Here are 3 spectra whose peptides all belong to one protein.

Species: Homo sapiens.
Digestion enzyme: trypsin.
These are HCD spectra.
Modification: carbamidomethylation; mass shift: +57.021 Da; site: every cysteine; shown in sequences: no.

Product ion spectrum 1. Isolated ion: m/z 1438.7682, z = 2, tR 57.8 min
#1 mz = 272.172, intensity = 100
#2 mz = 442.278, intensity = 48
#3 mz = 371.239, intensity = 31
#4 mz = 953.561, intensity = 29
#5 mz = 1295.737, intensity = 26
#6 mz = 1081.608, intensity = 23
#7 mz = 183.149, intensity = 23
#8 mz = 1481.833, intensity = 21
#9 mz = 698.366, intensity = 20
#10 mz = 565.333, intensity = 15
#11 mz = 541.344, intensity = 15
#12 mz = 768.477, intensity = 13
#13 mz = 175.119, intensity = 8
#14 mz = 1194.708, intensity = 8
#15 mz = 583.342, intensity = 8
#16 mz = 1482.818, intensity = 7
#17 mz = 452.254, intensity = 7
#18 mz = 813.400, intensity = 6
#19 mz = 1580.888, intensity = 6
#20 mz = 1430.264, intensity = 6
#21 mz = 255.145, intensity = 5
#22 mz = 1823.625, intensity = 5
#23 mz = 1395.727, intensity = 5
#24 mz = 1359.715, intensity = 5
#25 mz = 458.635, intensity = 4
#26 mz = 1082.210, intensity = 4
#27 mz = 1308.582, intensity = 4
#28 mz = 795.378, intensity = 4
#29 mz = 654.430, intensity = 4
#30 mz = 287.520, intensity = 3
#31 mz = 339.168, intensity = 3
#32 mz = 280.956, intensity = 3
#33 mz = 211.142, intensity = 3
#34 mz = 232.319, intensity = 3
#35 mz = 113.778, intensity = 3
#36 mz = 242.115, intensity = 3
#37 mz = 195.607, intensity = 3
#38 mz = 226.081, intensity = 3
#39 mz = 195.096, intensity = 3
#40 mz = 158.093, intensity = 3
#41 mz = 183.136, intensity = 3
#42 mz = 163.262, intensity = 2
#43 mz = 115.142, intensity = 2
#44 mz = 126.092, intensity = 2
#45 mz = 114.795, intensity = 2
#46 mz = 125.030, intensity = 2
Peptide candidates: {"PITGTIN[Deamidated]DLNQQVWTLQGQNLVAVPR": "very strong, 98%"}
Peak annotations: {"y1": 175.119, "y2": 272.172, "y3": 371.239, "y4": 442.278, "y5": 541.344, "y6": 654.430, "y7": 768.477, "y9": 953.561, "y10": 1081.608, "y11": 1194.708, "y12": 1295.737, "y13": 1481.833, "y14": 1580.888, "b2": 211.142, "b6": 583.342, "b7": 698.366, "b8": 813.400, "b13": 1395.727, "y1-NH3": 158.093, "y2-NH3": 255.145, "b5-H2O": 452.254, "b6-H2O": 565.333, "b8-H2O": 795.378, "a2": 183.149, "precursor-NH3++": 1430.264}

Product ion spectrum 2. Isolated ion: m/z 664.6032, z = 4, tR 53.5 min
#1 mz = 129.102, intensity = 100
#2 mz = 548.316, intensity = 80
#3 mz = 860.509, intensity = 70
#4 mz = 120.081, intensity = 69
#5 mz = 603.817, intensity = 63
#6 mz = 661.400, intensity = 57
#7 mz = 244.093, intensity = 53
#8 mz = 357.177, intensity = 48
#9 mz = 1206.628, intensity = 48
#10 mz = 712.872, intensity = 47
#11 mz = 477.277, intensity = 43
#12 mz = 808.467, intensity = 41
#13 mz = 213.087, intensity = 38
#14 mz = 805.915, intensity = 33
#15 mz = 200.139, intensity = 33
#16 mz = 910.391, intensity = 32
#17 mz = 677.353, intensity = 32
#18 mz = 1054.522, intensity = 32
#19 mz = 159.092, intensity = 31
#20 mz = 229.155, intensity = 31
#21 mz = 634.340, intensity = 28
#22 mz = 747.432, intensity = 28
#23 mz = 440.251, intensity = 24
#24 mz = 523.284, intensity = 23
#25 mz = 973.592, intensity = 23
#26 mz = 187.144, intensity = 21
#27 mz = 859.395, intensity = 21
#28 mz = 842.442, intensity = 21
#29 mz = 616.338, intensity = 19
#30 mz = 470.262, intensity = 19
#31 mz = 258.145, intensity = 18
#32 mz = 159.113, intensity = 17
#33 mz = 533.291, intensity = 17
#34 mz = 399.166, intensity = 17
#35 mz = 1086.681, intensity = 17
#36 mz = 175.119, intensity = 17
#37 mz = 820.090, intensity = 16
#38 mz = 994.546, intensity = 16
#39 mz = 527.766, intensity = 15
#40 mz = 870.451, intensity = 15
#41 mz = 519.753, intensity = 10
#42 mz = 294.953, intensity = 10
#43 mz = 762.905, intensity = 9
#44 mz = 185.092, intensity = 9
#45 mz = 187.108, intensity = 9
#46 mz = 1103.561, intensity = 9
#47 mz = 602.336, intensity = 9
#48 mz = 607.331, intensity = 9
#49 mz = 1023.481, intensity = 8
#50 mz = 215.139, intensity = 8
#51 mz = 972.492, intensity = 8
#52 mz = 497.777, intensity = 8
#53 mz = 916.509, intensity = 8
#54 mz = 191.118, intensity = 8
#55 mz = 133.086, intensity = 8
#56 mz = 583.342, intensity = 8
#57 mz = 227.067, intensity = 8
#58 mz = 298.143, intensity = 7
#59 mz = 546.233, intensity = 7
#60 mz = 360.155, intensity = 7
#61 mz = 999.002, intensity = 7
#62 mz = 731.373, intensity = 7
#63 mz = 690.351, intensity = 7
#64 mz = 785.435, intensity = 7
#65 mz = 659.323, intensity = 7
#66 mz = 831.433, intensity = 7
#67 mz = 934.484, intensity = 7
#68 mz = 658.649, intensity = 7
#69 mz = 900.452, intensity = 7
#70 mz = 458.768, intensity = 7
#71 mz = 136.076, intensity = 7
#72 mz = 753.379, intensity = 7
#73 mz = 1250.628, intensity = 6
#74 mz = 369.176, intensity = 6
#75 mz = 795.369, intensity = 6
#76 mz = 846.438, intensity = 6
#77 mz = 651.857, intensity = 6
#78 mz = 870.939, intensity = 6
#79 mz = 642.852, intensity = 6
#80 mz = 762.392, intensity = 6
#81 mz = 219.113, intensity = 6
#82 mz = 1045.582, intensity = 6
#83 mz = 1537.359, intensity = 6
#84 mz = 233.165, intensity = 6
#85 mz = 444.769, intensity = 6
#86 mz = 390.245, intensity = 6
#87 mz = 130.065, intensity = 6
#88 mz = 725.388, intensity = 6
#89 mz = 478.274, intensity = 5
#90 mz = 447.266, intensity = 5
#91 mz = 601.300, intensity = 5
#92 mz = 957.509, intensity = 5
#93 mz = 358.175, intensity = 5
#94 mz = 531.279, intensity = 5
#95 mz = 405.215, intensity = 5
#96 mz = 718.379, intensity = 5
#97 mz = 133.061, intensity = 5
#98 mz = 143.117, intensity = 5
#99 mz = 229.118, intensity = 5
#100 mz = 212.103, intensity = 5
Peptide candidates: {"AKTGRTSTLESVAFPDWFIASSKR": "very strong, 99%"}
Peak annotations: {"y1": 175.119, "y3": 390.245, "y4": 477.277, "y5": 548.316, "y6": 661.400, "y7": 808.467, "y8": 994.546, "y8++": 497.777, "y10": 1206.628, "y10++": 603.817, "y11++": 677.353, "y12++": 712.872, "y14++": 805.915, "y15++": 870.451, "b2": 200.139, "b9": 916.509, "b9++": 458.768, "b10++": 523.284, "b12++": 616.338, "b13++": 651.857, "b14++": 725.388, "b16++": 831.433, "b8-H2O": 785.435, "b12-H2O++": 607.331, "b13-H2O++": 642.852, "internal SV-CO": 159.113, "internal PD-CO": 185.092, "internal SV": 187.108, "internal TL-CO": 187.144, "internal AF-CO": 191.118, "internal PD": 213.087, "internal TL": 215.139, "internal AF": 219.113, "internal SVA": 258.145, "internal FPD": 360.155, "internal PDW": 399.166, "internal SVAF": 405.215, "internal FPDW": 546.233, "internal PDWFI": 659.323, "imm F": 120.081, "imm W": 159.092}

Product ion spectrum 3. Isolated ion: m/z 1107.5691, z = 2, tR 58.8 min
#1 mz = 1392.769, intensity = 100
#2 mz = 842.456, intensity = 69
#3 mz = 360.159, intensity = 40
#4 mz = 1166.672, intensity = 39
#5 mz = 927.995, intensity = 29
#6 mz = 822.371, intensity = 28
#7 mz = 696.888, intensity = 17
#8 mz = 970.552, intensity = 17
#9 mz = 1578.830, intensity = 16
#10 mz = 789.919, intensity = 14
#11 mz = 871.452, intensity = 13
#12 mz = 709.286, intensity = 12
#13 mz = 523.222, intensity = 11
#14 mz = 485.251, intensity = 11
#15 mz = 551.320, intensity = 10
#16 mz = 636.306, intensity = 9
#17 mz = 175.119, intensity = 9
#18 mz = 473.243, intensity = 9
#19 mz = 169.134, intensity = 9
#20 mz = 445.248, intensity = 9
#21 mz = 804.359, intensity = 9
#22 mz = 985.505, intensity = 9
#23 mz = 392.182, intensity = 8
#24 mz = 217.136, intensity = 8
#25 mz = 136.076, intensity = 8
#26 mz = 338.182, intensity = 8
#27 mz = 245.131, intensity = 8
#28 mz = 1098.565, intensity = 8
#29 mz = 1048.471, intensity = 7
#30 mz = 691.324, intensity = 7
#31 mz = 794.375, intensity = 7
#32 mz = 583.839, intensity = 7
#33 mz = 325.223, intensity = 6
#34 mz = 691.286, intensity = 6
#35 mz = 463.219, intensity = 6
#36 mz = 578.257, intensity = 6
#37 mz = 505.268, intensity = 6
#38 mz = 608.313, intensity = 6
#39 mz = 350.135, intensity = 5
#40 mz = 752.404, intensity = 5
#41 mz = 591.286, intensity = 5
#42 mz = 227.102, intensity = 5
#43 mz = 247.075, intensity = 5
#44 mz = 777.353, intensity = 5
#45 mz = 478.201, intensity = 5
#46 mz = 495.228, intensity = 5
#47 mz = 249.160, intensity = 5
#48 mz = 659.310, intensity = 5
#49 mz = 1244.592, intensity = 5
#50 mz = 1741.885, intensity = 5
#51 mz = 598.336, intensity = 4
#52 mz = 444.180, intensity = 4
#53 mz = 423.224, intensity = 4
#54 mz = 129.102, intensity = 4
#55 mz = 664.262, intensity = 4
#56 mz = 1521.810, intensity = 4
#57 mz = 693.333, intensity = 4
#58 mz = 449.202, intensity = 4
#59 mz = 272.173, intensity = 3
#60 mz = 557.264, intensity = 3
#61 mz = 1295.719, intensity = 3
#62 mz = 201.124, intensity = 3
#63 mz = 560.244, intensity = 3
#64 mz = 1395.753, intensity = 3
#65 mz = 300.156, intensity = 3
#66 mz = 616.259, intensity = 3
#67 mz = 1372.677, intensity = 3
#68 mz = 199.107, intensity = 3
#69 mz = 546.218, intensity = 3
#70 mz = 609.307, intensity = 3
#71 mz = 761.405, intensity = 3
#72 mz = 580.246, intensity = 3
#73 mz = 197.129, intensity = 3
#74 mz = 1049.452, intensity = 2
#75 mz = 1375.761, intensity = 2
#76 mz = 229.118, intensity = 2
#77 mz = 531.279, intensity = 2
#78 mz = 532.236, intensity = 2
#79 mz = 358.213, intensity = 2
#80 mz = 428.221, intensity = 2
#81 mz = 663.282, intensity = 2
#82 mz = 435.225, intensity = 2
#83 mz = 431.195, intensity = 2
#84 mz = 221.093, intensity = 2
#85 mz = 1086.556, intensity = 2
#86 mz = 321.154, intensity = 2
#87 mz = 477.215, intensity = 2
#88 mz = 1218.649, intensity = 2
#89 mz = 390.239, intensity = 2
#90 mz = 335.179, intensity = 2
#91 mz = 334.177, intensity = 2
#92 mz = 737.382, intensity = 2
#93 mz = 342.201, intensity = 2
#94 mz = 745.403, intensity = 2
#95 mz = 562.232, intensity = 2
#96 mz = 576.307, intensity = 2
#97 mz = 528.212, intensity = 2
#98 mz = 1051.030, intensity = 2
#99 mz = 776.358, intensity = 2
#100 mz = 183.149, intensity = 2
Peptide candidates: {"IMDLYGQ[Deamidated]PEPVKPFLFYR": "very strong, 99%"}
Peak annotations: {"y1": 175.119, "y2": 338.182, "y3": 485.251, "y4": 598.336, "y5": 745.403, "y6": 842.456, "y7": 970.552, "y9": 1166.672, "y9++": 583.839, "y10": 1295.719, "y11": 1392.769, "y11++": 696.888, "y12": 1521.810, "y12++": 761.405, "y13": 1578.830, "y13++": 789.919, "y14": 1741.885, "y14++": 871.452, "y15++": 927.995, "y16++": 985.505, "y17++": 1051.030, "b2": 245.131, "b3": 360.159, "b4": 473.243, "b5": 636.306, "b6": 693.333, "b7": 822.371, "b9": 1048.471, "b11": 1244.592, "b12": 1372.677, "y2-NH3": 321.154, "y12-H2O++": 752.404, "b7-H2O": 804.359, "a2": 217.136, "a4": 445.248, "a5": 608.313, "a7": 794.375, "precursor-H2O++": 1098.565, "internal PV-CO": 169.134, "internal PV": 197.129, "internal Q[Deamidated]P-CO": 199.107, "internal DL-CO": 201.124, "internal YG": 221.093, "internal Q[Deamidated]P": 227.102, "internal DL": 229.118, "internal MD": 247.075, "internal PVK": 325.223, "internal LYG": 334.177, "internal YGQ[Deamidated]": 350.135, "internal PFL": 358.213, "internal DLY": 392.182, "internal PEPV": 423.224, "internal DLYG": 449.202, "internal LYGQ[Deamidated]": 463.219, "internal MDLY": 523.222, "internal PEPVK": 551.320, "imm Y": 136.076}

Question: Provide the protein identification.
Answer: Interleukin-36 gamma (IL36G, Q9NZH8).

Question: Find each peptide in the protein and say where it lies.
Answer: PITGTINDLNQQVWTLQGQNLVAVPR (22-47), IMDLYGQPEPVKPFLFYR (104-121), AKTGRTSTLESVAFPDWFIASSKR (122-145).

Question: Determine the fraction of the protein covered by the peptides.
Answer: 68 of its 169 residues (40%).